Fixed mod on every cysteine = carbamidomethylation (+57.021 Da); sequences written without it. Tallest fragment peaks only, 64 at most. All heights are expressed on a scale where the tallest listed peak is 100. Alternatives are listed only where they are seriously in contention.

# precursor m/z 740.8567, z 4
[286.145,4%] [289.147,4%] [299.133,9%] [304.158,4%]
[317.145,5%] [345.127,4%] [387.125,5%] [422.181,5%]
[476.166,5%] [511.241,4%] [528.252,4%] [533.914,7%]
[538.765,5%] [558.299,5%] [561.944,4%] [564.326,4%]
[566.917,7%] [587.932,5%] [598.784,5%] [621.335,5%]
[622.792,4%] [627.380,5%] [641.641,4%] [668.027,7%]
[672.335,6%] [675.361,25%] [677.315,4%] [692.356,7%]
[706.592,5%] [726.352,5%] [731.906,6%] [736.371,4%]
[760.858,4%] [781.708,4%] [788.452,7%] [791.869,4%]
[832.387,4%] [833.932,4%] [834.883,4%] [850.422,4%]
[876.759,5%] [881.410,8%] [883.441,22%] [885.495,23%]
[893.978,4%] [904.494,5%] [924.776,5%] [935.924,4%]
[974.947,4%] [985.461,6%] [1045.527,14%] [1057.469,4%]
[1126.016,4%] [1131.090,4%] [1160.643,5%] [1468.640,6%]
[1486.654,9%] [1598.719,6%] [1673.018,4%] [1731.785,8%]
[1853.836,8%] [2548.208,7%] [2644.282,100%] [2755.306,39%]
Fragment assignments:
y(5)	675.361
y(6) +I	788.452
y(7) +P	885.495
y(8) +C	1045.527
y(20)	2644.282
y(21) 3+ +Q	924.776
b(3) +STQ	317.145
y(2)-NH3	286.145
y(21)-NH3	2755.306
b(3)-H2O	299.133
a(3)	289.147
Candidate peptides:
  STQPCEYYFRVFHSLCPISWVQR (confidence 90%)
PTMs: only the fixed ones
Chemical formula: C135H194N36O36S2
Calculated mass: 2959.3898 Da
Precursor error: +2.7 ppm
Matched intensity: 45%
Bonds covered: 6 of 22
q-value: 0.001
Source protein: Cytochrome c oxidase subunit 6B2 (Cox6b2, Q80ZN9)
Location: 52-74
Neutral mass: 2959.398 Da
Order not shown by the fragments: S1-T2, P4-L15, S19-R23

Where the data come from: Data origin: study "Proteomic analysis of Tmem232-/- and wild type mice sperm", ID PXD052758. Sample origin: Mus musculus. The sample: material: sperm from caudal epididymis; time: 8 weeks old; multiplexed genotypes: Tmem232 knockout and wild type. Proteins were cut into peptides with trypsin. Data acquired on timsTOF Pro. Multiply charged fragments may be listed at their singly charged m/z, since the data were charge-deconvoluted.